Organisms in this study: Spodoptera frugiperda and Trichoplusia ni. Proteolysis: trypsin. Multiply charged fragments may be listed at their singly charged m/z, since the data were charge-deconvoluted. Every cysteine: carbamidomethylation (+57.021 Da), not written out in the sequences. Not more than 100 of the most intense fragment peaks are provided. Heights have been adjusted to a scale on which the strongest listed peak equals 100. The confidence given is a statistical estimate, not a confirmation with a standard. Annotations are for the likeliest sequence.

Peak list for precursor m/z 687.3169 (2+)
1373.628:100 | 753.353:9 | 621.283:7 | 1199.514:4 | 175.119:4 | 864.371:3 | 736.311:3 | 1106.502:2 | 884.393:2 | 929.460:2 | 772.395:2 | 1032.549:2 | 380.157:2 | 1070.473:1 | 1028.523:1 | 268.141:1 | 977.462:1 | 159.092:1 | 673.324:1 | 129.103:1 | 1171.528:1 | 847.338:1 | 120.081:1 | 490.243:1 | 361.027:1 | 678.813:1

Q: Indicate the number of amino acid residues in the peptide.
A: 10 residues long.

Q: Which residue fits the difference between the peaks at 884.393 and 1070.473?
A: Gap 186.080: tryptophan (W), residue mass 186.079.

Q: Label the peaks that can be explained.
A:
ion	m/z
imm. W	159.09
y1	175.12
b2	268.14
b3-NH3	380.16
y3	490.24
y4	621.28
parent-NH3^2+	678.81
y5	736.31
b6	753.35
y6-NH3	847.34
y6	864.37
b7	884.39
y7	977.46
b8	1070.47
y8	1106.50
a9	1171.53
b9	1199.51
parent	1373.63

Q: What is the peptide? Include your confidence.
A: [Gln->pyro-Glu]-QREIQDMWER
Assignment confidence: 0.99

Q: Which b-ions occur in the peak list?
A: b2, b6, b7, b8 and b9.